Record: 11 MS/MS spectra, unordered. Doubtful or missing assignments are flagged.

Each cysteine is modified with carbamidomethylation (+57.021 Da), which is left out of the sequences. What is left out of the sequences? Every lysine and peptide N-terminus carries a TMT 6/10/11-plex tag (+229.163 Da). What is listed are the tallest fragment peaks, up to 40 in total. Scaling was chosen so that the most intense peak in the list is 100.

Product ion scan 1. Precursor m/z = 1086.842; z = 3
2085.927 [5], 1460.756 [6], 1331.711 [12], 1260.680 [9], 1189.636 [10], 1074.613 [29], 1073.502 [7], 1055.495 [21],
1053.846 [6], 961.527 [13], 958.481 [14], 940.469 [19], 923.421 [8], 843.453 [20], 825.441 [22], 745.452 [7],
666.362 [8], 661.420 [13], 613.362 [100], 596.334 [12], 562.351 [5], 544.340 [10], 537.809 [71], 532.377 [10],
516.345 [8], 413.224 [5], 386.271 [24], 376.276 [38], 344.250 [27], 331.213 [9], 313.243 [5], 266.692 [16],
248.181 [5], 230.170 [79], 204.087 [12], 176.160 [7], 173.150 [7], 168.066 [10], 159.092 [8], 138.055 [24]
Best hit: no reliable match

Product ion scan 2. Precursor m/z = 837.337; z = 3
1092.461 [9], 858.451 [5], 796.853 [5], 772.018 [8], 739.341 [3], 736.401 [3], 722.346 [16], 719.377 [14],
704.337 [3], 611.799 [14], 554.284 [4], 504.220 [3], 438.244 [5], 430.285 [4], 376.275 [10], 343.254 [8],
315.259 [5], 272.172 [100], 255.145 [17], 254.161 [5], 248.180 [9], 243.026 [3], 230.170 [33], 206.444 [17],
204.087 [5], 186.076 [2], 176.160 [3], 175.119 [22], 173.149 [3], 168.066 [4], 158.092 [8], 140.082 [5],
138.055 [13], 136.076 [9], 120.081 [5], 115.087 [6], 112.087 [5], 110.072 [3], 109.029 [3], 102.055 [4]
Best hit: LSSSDRYS[+79.9663]DAS[+79.9663]DDSFSEPR 0.85 / LSSSDRYS[+79.9663]DASDDS[+79.9663]FSEPR 0.10
Modified residues: phosphorylation on S8 and phosphorylation on S11
Formula: C94[13C]4H151N26[15N]O46P2
Calculated mass: 2508.9886 Da
Backbone bonds with an ion: 7 of 18
Order not shown by the fragments: S3-D5, Y7-D13, S14-E17
Peak labels for the leading candidate: y1+ = 175.12, y2+ = 272.17, y6+ = 722.35, b1+ = 343.25, b2+ = 430.29, b5+ = 719.38, b6++ = 438.24, y1-NH3+ = 158.09, y2-H2O+ = 254.16, y2-NH3+ = 255.15, y6-H2O+ = 704.34, y10-H3PO4+ = 1092.46, b6-NH3+ = 858.45, b8-H3PO4++ = 554.28, b9-H3PO4++ = 611.80, a1+ = 315.26, imm. E = 102.06, imm. R-NH3 = 112.09, imm. F = 120.08, imm. Y = 136.08, whole tag = 230.17

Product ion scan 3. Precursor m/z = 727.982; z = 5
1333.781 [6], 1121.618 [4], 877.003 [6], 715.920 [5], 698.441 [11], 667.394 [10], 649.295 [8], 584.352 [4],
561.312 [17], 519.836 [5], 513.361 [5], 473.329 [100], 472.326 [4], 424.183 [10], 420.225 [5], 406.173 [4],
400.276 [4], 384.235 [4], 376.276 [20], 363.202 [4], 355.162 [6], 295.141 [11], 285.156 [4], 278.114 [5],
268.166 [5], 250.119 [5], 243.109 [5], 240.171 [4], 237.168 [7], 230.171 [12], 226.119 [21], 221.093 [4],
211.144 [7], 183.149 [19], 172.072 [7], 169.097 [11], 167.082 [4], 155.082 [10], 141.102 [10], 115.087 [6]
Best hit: no confident match

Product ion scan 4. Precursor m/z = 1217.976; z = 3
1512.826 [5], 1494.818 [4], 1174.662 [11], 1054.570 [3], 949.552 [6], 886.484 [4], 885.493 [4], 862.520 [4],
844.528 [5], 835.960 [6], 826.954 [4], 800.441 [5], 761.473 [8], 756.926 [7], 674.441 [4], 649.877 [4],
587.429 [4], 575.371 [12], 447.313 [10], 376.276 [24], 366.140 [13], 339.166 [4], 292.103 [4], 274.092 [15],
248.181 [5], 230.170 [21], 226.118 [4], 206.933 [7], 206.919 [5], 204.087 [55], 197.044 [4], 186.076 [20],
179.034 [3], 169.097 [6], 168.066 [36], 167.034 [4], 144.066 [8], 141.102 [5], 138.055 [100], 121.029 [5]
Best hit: unassigned

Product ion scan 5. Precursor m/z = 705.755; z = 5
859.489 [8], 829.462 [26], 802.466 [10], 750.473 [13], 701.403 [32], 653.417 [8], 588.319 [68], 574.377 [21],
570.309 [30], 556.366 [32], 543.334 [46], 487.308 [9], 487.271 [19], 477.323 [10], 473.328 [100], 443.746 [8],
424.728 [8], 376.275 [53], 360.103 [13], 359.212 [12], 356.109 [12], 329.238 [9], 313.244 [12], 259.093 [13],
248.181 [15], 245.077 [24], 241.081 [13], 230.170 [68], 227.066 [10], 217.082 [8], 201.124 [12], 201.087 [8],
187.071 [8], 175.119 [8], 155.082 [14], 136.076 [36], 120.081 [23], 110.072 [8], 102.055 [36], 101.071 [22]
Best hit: not identified

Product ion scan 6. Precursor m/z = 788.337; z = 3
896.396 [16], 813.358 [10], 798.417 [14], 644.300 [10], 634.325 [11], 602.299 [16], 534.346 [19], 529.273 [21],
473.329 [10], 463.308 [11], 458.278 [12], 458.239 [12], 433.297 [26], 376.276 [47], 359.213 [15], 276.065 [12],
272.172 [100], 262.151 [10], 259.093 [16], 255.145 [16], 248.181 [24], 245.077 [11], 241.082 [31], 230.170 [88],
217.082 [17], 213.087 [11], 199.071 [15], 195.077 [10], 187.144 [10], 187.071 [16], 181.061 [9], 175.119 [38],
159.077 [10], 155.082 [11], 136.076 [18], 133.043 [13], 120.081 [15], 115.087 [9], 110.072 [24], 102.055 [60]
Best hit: none found

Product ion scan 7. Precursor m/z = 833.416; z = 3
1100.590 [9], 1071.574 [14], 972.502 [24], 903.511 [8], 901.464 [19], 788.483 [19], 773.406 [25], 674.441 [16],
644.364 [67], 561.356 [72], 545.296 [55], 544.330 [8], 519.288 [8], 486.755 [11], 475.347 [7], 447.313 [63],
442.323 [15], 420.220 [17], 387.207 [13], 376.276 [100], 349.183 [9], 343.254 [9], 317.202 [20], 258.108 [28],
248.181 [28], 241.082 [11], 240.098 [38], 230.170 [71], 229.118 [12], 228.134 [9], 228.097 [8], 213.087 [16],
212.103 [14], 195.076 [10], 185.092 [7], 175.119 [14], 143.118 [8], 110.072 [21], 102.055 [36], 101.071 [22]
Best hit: SPMVEQAVQTGS[+79.9663]ADNLNAK 0.85 / SPMVEQAVQT[+79.9663]GSADNLNAK 0.15
Modified residues: phosphorylation on S12
Formula: C96[13C]8H175N26[15N]2O38PS
Calculated mass: 2497.2289 Da
Backbone bonds with an ion: 13 of 18
Order not shown by the fragments: P2-M3, Q9-A13
Peak labels for the leading candidate: y1+ = 376.28, y2+ = 447.31, y3+ = 561.36, y4+ = 674.44, y5+ = 788.48, y6+ = 903.51, b1+ = 317.20, b3+ = 545.30, b4+ = 644.36, b5+ = 773.41, b6+ = 901.46, b7+ = 972.50, b8+ = 1071.57, y3-NH3+ = 544.33, y9-H3PO4+ = 1100.59, internal-VQ = 228.13, internal-VE = 229.12, internal-EQ-H2O = 240.10, internal-EQ = 258.11, imm. Q = 101.07, imm. E = 102.06, whole tag = 230.17

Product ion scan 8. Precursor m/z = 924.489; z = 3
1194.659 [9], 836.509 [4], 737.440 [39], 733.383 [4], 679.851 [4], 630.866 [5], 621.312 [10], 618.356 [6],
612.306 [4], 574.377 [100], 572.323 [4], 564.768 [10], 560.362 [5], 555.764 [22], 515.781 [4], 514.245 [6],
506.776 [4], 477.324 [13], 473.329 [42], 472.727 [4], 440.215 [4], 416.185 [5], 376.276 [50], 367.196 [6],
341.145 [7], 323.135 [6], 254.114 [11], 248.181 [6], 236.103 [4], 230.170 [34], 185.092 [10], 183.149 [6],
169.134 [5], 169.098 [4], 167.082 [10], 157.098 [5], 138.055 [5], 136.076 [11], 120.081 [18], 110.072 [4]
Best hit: not identified

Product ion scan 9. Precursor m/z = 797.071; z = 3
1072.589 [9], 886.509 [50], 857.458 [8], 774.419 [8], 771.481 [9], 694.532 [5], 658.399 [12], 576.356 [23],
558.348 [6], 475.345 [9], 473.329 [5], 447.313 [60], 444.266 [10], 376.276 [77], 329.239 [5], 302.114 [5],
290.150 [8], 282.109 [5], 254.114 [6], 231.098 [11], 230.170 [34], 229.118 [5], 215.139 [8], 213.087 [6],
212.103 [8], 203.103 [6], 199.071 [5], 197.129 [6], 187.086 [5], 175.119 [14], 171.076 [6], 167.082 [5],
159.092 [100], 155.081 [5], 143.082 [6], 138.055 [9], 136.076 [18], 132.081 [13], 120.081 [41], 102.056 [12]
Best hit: unassigned

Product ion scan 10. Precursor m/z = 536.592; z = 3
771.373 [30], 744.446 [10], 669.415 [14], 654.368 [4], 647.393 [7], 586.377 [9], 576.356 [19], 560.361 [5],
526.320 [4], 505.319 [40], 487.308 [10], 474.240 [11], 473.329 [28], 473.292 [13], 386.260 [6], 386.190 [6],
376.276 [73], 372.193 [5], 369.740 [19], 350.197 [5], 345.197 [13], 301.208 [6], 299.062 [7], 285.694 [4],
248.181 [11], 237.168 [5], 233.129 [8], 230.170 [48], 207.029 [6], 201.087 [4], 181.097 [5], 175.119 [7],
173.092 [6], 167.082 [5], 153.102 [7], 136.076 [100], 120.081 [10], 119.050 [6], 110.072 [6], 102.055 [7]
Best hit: DELS[+79.9663]DYAEK 0.98
Modified residues: phosphorylation on S4
Formula: C61[13C]8H109N12[15N]2O27P
Calculated mass: 1606.7533 Da
Backbone bonds with an ion: 5 of 8
Order not shown by the fragments: L3-Y6
Peak labels: y1+ = 376.28, y2+ = 505.32, y3+ = 576.36, b1+ = 345.20, b2+ = 474.24, y2-H2O+ = 487.31, b5-H3PO4+ = 771.37, internal-AE-CO = 173.09, internal-AE = 201.09, imm. E = 102.06, imm. Y = 136.08, whole tag = 230.17

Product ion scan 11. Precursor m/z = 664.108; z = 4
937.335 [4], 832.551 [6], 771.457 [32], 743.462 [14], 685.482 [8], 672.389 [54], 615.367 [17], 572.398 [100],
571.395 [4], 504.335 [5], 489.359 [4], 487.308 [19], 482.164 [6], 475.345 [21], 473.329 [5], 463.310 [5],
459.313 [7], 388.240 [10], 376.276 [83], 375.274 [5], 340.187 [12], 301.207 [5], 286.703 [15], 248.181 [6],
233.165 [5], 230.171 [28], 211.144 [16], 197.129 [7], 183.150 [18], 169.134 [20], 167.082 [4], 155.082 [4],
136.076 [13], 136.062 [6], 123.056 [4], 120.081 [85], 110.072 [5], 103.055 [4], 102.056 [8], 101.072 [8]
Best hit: unassigned

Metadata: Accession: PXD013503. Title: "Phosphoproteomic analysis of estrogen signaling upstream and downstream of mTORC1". In terms of species, the sample is from Homo sapiens. Data were collected on Q Exactive.